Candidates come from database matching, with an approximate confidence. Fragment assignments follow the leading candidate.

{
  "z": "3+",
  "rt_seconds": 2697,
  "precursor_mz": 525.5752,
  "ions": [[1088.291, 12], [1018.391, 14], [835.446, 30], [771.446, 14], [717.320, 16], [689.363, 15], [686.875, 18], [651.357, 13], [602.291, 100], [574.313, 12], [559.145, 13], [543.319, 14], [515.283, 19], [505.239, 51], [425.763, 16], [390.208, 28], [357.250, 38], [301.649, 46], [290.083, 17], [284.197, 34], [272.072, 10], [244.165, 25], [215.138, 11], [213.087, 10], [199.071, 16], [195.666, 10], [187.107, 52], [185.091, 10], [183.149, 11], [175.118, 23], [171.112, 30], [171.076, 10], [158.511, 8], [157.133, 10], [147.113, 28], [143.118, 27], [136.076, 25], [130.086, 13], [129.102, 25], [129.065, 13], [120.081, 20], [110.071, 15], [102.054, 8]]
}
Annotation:
175.12	y1 +R
390.21	y3 +QS
505.24	y4 +D
602.29	y5 +P
301.65	y5++
717.32	y6 +D
1018.39	y9 +EGD
171.11	b2 +VA
284.20	b3 +L
143.12	a2
102.05	imm E
Shortlist:
- VALIC[+57.0215]EGDDPDQSR: 99%
Formula: C63H103N19O26S | Mass error: -0.3 ppm | Share of listed intensity explained: 41% | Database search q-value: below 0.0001 | From protein: Acetyl-coenzyme A synthetase (TGME49_266640, A0A125YT21) | Neutral mass: 1573.704 Da | Residues the ladder does not order: V1-A2, I4-C5, E6-D8, Q12-S13

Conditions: Sample: Toxoplasma gondii ME49. Sample details: strain: ME49; extract: in-gel tryptic digest. Cleavage enzyme: trypsin. Instrument used: Orbitrap Eclipse.